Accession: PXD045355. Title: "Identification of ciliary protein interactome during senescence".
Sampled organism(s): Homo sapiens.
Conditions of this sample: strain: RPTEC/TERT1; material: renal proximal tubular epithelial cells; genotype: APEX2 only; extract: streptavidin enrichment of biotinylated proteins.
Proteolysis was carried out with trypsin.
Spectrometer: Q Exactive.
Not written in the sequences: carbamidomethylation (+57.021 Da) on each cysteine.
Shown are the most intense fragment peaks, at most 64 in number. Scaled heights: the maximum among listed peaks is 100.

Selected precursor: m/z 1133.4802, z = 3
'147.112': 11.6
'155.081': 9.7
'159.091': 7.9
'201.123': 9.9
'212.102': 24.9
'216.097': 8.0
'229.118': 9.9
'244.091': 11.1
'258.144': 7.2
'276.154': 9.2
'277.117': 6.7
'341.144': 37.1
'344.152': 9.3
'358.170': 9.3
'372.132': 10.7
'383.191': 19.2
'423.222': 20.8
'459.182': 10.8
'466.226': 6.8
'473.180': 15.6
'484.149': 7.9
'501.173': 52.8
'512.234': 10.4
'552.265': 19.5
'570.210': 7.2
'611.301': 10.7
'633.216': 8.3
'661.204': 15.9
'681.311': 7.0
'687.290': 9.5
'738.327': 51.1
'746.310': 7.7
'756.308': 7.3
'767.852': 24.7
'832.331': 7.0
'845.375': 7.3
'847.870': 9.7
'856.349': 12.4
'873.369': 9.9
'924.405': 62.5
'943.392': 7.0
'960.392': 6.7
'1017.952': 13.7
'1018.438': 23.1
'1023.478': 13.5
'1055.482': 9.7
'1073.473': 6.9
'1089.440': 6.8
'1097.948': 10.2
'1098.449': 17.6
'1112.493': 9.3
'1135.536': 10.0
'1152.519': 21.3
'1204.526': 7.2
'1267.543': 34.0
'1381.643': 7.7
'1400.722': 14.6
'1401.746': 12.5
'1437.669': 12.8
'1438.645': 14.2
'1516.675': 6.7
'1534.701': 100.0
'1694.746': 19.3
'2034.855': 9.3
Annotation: 1534.701: y13+ | 924.405: y7+ | 501.173: internal CPNE | 738.327: y6+ | 341.144: internal PNE | 1267.543: y10+ | 212.102: internal PN | 767.852: y13++ | 1152.519: y9+ | 423.222: y3+ | 552.265: y4+ | 1694.746: y14+ | 383.191: internal PGLD | 1098.449: y18++ isotope | 1023.478: y8+ | 856.349: b7-NH3+ | 147.112: y1+ | 244.091: internal QD | 459.182: internal TNQD | 372.132: internal CPN | 611.301: internal PGLDEV | 512.234: y8++ | 1097.948: y18++ | 201.123: a2+ | 229.118: b2+ | 873.369: b7+ | 847.870: y14++ | 1055.482: b9-H2O+ | 155.081: internal PG | 687.290: b6+ | 2034.855: y17+ | 276.154: y2+ | 216.097: internal TN | 159.091: Imm-W | 845.375: a7+ | 258.144: y2-H2O+ | 1204.526: b10+ | 681.311: y5+ | 1073.473: b9+ | 1089.440: y18-NH3++ | 1516.675: y13-H2O+ | 277.117: internal EF | 960.392: b8+
Candidate sequences:
- VETNQDWSLMCPNECPGLDEVWGEEFEK, probability 99%
PTMs: only the fixed ones | Molecular formula: C146H212N36O52S3 | Monoisotopic mass: 3397.4213 Da | Precursor error: -0.8 ppm | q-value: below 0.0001 | Source protein: Ribonucleoside-diphosphate reductase large subunit (RRM1, P23921) | Location: 342-369 | Observed mass: 3397.419 Da | Order taken from the database: V1-E2, T3-D6, P12-E14, P16-L18